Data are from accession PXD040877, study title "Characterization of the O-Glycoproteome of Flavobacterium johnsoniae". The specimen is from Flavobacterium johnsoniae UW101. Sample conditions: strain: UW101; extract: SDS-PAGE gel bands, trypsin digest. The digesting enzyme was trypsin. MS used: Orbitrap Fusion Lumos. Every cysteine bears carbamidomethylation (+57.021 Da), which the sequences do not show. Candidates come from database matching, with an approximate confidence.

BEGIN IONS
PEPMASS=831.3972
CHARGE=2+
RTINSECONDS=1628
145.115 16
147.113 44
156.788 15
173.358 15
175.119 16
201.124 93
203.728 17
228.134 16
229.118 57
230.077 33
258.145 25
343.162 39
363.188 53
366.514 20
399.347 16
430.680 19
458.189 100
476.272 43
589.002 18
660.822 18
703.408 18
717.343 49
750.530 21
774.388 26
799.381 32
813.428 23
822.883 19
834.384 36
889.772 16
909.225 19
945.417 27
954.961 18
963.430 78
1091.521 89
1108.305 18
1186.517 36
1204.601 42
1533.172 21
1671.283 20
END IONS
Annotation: 458.189 b4 | 201.124 a2 | 1091.521 y9 | 963.430 y8 | 229.118 b2 | 363.188 y3 | 717.343 y12²⁺ | 147.113 y1 | 476.272 y4 | 1204.601 y10 | 343.162 b3 | 1186.517 b10 | 834.384 y7 | 230.077 internal ND | 945.417 y8-H2O | 258.145 y2-H2O | 822.883 p-NH3²⁺ | 228.134 internal LN
Sequence: DLNDLKEENDLSEK (0.99)
Molecular formula: C68H112N18O30
Share of listed intensity explained: 69%
Bonds covered: 9 of 13
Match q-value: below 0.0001
Protein: SprD (sprD, A1E5U4)
Protein positions: 1338-1351
Organism: Flavobacterium johnsoniae
Measured neutral mass: 1660.780 Da
Order not shown by the fragments: D1-L2, E8-D10, S12-E13